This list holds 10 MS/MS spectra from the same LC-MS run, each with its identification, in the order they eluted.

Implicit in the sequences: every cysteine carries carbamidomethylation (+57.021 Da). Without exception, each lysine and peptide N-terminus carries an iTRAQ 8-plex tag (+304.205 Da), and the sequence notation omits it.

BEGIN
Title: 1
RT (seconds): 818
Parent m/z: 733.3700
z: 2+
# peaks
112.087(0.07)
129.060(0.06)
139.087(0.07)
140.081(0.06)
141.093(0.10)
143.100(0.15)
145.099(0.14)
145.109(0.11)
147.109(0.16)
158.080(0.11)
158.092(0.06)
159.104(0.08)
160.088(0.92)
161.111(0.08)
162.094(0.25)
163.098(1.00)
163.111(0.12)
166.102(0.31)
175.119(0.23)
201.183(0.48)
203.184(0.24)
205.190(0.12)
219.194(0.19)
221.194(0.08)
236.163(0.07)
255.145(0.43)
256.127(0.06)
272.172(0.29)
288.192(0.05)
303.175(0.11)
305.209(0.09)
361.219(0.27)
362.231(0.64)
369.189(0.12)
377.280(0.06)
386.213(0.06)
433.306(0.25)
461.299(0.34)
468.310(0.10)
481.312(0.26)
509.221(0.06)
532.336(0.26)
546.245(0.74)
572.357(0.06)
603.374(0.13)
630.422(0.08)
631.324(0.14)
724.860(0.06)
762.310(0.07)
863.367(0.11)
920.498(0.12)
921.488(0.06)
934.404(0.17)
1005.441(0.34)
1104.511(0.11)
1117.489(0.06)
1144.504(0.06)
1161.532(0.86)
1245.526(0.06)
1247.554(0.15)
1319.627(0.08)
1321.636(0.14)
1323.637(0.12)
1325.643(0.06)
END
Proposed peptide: GVAATTDCNPR
Certainty: secure, 99%
Also possible: none in contention
Bonds covered: 8 of 10; Species: Microcystis aeruginosa
Peak labels: 112.09 imm R-NH3, 158.09 y_1-NH3, 175.12 y_1, 255.15 y_2-NH3, 272.17 y_2, 362.23 b_1, 369.19 y_3-NH3, 386.21 y_3, 433.31 a_2, 461.30 b_2, 532.34 b_3, 546.25 y_4, 603.37 b_4, 724.86 prec-NH3++, 863.37 y_7, 920.50 b_7, 934.40 y_8, 1005.44 y_9, 1104.51 y_10

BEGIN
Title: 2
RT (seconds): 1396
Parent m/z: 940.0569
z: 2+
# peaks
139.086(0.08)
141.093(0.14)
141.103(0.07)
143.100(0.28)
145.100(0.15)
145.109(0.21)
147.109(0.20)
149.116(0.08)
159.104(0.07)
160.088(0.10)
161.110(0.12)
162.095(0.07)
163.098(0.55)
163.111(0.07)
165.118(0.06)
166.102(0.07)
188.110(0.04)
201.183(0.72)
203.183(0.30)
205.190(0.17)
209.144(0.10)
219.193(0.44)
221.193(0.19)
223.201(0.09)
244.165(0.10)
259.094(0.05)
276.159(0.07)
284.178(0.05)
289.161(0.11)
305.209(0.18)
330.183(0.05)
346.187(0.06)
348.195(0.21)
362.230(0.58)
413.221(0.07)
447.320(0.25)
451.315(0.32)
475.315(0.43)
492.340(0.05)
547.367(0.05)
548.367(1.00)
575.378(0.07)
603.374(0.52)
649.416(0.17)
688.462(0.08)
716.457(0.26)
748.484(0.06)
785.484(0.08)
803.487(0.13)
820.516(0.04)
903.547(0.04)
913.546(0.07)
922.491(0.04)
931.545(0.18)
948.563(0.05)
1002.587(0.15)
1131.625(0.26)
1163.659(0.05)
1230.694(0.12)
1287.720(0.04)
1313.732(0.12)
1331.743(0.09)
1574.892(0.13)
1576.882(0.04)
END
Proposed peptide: GIQLSQAEVTPK
Certainty: secure, 99%
Also possible: none in contention
Bonds covered: 11 of 11; Species: Microcystis aeruginosa
Peak labels: 305.21 cleaved tag, 362.23 b_1, 447.32 a_2, 451.32 y_1, 475.32 b_2, 548.37 y_2, 575.38 a_3, 603.37 b_3, 649.42 y_3, 688.46 a_4, 716.46 b_4, 748.48 y_4, 785.48 b_5-H2O, 803.49 b_5, 903.55 a_6, 913.55 b_6-H2O, 931.55 b_6, 948.56 y_6, 1002.59 b_7, 1131.63 b_8, 1163.66 y_8, 1230.69 b_9, 1313.73 b_10-H2O, 1331.74 b_10

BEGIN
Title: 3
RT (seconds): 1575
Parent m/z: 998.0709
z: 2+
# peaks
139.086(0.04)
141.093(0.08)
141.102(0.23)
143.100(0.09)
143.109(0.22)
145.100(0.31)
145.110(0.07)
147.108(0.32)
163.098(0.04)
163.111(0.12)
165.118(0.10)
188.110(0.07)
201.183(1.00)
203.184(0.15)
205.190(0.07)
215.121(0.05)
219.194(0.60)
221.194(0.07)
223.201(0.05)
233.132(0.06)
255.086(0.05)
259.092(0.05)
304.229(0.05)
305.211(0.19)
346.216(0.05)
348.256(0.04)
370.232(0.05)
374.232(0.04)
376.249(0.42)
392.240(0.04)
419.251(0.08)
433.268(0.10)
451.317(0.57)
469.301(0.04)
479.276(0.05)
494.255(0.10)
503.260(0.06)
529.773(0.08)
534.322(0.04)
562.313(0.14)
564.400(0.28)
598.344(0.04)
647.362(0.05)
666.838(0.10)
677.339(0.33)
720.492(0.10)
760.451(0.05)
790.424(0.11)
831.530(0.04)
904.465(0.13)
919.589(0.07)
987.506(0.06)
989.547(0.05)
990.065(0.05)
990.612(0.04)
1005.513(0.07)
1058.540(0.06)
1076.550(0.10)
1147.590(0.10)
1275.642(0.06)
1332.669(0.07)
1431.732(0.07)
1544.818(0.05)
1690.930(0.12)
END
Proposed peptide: AGEDLNTAAQGVLK
Certainty: secure, 99%
Also possible: none in contention
Bonds covered: 13 of 13; Species: Microcystis aeruginosa
Peak labels: 305.21 cleaved tag, 348.26 a_1, 376.25 b_1, 433.27 b_2, 451.32 y_1, 534.32 a_3, 562.31 b_3, 564.40 y_2, 677.34 b_4, 720.49 y_4, 790.42 b_5, 831.53 y_5-NH3, 904.47 b_6, 919.59 y_6, 987.51 b_7-H2O, 989.55 prec-NH3++, 1005.51 b_7, 1058.54 b_8-H2O, 1076.55 b_8, 1147.59 b_9, 1275.64 b_10, 1332.67 b_11, 1431.73 b_12, 1544.82 b_13

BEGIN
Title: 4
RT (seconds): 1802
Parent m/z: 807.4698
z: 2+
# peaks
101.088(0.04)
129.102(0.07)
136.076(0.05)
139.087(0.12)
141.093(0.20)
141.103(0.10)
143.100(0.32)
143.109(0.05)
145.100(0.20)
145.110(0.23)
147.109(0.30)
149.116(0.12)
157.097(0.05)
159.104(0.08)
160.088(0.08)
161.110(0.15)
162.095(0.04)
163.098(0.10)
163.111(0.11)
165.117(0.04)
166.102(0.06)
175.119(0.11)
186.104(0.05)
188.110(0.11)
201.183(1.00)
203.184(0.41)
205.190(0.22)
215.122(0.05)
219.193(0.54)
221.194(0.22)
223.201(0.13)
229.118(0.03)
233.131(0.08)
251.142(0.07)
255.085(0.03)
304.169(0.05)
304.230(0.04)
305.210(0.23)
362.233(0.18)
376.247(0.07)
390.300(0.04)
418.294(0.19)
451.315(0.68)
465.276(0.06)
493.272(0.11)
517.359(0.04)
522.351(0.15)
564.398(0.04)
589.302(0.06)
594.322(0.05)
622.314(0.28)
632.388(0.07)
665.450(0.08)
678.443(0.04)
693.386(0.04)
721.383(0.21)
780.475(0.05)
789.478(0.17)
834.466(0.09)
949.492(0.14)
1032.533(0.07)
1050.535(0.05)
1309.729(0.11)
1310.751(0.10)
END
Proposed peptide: GMEVIDTIK
Certainty: secure, 99%
Also possible: none in contention
Bonds covered: 8 of 8; Species: Microcystis aeruginosa
Peak labels: 305.21 cleaved tag, 362.23 b_1, 451.32 y_1, 465.28 a_2, 493.27 b_2, 564.40 y_2, 594.32 a_3, 622.31 b_3, 665.45 y_3, 693.39 a_4, 721.38 b_4, 780.48 y_4, 834.47 b_5, 949.49 b_6, 1032.53 b_7-H2O, 1050.54 b_7

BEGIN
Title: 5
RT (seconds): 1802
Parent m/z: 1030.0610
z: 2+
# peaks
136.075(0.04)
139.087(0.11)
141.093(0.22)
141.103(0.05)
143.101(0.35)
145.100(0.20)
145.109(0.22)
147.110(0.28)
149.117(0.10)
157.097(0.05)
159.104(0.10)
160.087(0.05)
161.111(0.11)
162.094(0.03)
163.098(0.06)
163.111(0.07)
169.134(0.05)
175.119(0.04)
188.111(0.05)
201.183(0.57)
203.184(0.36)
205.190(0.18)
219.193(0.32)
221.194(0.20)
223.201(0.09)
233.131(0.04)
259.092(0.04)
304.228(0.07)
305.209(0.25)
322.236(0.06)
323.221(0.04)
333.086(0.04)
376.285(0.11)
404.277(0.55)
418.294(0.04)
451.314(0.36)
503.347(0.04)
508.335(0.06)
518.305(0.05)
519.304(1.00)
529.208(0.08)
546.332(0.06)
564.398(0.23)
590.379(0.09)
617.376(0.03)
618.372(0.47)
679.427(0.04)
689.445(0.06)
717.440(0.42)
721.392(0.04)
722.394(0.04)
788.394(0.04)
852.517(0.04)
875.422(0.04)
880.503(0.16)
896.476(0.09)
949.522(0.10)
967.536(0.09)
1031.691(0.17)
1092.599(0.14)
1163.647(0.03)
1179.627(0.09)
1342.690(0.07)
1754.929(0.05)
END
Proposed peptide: VDVVYSPVGCDLK
Certainty: probable, 90%
Also possible: none in contention
Bonds covered: 10 of 12; Species: Microcystis aeruginosa
Peak labels: 136.08 imm Y, 157.10 int VG, 305.21 cleaved tag, 333.09 int GCD, 376.29 a_1, 404.28 b_1, 451.31 y_1, 519.30 b_2, 529.21 int PVGCD, 564.40 y_2, 590.38 a_3, 618.37 b_3, 679.43 y_3, 689.45 a_4, 717.44 b_4, 880.50 b_5, 896.48 y_5, 949.52 b_6-H2O, 967.54 b_6, 1092.60 y_7, 1163.65 b_8, 1179.63 y_8, 1342.69 y_9

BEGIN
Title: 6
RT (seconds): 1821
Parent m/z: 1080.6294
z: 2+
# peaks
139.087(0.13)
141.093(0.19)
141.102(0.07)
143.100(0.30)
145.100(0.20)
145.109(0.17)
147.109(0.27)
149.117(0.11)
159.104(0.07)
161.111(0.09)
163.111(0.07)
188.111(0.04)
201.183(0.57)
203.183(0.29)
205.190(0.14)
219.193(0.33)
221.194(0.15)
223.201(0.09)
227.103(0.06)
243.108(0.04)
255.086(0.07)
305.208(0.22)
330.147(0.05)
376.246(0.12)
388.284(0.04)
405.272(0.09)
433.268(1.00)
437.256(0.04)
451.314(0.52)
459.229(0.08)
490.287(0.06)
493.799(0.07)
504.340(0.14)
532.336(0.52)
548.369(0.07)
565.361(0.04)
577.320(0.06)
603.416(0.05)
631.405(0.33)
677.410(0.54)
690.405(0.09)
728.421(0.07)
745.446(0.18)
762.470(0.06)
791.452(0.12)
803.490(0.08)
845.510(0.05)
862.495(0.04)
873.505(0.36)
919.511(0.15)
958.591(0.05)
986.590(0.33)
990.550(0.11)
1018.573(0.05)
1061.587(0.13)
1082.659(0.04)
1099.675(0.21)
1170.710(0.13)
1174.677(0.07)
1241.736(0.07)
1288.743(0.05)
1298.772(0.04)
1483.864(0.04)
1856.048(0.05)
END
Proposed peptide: QVVNQLIAAGANPEK
Certainty: secure, 99%
Also possible: none in contention
Bonds covered: 13 of 14; Species: Microcystis aeruginosa
Peak labels: 227.10 int PE, 243.11 int NQ, 405.27 a_1, 433.27 b_1, 451.31 y_1, 504.34 a_2, 532.34 b_2, 603.42 a_3, 631.41 b_3, 677.41 y_3, 728.42 b_4-NH3, 745.45 b_4, 791.45 y_4, 845.51 a_5, 862.50 y_5, 873.51 b_5, 919.51 y_6, 958.59 a_6, 986.59 b_6, 990.55 y_7, 1061.59 y_8, 1082.66 b_7-NH3, 1099.68 b_7, 1170.71 b_8, 1174.68 y_9, 1241.74 b_9, 1298.77 b_10, 1483.86 b_12

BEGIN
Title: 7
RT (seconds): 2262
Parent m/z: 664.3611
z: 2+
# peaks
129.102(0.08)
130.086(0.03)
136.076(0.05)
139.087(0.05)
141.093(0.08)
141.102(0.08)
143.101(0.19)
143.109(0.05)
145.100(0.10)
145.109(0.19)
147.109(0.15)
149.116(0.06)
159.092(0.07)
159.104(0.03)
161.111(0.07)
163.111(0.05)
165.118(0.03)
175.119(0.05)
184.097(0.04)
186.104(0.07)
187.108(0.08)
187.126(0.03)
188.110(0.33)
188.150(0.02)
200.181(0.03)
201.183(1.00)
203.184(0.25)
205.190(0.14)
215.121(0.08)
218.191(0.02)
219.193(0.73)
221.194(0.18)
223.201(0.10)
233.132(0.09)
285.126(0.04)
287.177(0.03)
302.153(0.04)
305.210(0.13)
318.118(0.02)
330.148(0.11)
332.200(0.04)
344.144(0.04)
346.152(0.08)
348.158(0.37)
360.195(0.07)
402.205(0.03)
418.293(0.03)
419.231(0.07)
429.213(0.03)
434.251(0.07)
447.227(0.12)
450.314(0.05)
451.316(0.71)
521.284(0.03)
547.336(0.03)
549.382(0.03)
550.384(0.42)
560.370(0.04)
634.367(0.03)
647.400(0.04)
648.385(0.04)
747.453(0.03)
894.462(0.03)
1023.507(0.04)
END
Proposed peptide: EIWFLCR
Certainty: probable, 90%
Also possible: none in contention
Bonds covered: 3 of 6; Species: Microcystis aeruginosa
Peak labels: 159.09 imm W, 175.12 y_1, 305.21 cleaved tag, 318.12 y_2-NH3, 434.25 b_1, 547.34 b_2, 894.46 y_6

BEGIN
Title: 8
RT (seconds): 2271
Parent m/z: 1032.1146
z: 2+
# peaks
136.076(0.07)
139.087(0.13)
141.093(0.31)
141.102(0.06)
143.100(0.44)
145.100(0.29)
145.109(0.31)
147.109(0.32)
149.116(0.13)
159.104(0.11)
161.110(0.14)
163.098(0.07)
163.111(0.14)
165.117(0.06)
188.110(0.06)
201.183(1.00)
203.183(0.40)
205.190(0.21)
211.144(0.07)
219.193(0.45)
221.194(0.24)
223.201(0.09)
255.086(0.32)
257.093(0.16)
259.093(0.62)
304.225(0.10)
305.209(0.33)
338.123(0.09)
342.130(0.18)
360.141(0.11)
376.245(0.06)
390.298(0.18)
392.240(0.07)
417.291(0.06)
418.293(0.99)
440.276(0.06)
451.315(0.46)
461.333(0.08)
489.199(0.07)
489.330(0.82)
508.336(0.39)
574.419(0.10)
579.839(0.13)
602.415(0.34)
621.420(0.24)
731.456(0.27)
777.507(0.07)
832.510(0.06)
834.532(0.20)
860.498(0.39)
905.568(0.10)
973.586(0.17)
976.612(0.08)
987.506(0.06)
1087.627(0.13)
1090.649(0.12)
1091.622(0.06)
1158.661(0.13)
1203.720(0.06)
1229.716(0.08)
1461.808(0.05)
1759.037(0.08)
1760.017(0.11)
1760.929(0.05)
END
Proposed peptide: LAIEEINAAGGVLGK
Certainty: secure, 99%
Also possible: none in contention
Bonds covered: 13 of 14; Species: Microcystis aeruginosa
Peak labels: 259.09 int EE, 305.21 cleaved tag, 390.30 a_1, 418.29 b_1, 451.32 y_1, 461.33 a_2, 489.33 b_2, 508.34 y_2, 574.42 a_3, 602.42 b_3, 621.42 y_3, 731.46 b_4, 777.51 y_5, 834.53 y_6, 860.50 b_5, 905.57 y_7, 973.59 b_6, 976.61 y_8, 1087.63 b_7, 1090.65 y_9, 1158.66 b_8, 1203.72 y_10, 1461.81 y_12

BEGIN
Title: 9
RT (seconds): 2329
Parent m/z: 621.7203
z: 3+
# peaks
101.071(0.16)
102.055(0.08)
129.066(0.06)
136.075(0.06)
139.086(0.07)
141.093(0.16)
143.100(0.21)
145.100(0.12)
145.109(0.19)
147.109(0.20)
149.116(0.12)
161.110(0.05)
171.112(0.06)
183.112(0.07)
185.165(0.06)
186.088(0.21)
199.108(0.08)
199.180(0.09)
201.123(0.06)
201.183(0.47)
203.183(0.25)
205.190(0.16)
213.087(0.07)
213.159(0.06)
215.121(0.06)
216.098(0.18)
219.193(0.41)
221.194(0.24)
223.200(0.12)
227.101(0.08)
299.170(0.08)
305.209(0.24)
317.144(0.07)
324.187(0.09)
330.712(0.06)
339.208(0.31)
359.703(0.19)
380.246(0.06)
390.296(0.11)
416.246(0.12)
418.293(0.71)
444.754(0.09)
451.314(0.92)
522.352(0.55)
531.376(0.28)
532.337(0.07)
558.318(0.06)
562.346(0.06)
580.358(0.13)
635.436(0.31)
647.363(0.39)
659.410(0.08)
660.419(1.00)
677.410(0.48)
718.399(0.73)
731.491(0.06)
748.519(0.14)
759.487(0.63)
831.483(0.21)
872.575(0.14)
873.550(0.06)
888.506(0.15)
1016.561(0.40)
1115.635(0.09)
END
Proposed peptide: IVGANQEVLLAK
Certainty: probable, 90%
Also possible: IVGANEQVLLAK, outside chance, 5%
The peaks leave doubt about the order of one residue pair.
Bonds covered: 6 of 11; Species: Microcystis aeruginosa
Peak labels for the leading candidate: 101.07 imm Q, 102.06 imm E, 305.21 cleaved tag, 390.30 a_1, 418.29 b_1, 451.31 y_1, 522.35 y_2, 635.44 y_3, 731.49 y_4-NH3, 748.52 y_4, 1016.56 b_7, 1115.64 b_8
Likely interfering peptide: LLEVISQTPEK/3 at m/z 622.38, with 531.38 b_2, 580.36 y_2, 660.42 b_3, 677.41 y_3, 759.49 b_4, 872.58 b_5

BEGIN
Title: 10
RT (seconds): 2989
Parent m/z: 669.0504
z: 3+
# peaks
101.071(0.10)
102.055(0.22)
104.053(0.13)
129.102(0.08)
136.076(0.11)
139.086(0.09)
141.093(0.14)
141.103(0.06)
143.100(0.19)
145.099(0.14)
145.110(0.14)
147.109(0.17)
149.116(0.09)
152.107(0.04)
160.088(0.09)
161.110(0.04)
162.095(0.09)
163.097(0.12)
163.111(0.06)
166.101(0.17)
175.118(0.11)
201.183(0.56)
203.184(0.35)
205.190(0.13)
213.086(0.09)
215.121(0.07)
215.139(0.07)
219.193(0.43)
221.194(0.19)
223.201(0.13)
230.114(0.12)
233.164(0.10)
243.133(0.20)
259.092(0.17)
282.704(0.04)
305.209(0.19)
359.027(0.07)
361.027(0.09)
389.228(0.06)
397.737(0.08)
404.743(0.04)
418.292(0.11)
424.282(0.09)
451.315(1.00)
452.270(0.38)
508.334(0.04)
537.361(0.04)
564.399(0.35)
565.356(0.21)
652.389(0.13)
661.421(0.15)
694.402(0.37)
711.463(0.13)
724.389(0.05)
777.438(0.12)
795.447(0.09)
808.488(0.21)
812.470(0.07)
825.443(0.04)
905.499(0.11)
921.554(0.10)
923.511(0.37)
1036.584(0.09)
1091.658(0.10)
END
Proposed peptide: GLSVFLLGMMGSGK
Certainty: secure, 98%
Also possible: none in contention
Bonds covered: 7 of 13; Species: Microcystis aeruginosa
Peak labels: 104.05 imm M, 305.21 cleaved tag, 451.32 y_1, 508.33 y_2, 652.39 y_4, 661.42 b_4, 808.49 b_5, 921.55 b_6, 1091.66 b_8

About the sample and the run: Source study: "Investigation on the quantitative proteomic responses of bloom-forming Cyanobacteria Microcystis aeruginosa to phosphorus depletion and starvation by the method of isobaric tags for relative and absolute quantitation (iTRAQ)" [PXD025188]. Organism: Microcystis aeruginosa. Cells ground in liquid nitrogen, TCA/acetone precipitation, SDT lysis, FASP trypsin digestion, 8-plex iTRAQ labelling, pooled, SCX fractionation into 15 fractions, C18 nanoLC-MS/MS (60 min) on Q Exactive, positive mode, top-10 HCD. Sample conditions: strain: FACHB-905; material: cells; medium: BG-11 with varied phosphorus; time: 7 days; mixed conditions: phosphorus 5.4 mg/L (2 replicates), 0.054 mg/L (3 replicates), 0 mg/L (3 replicates); fraction: SCX fraction 5. Proteins were digested with trypsin. Acquisition details: instrument Q Exactive HF, fragmentation HCD.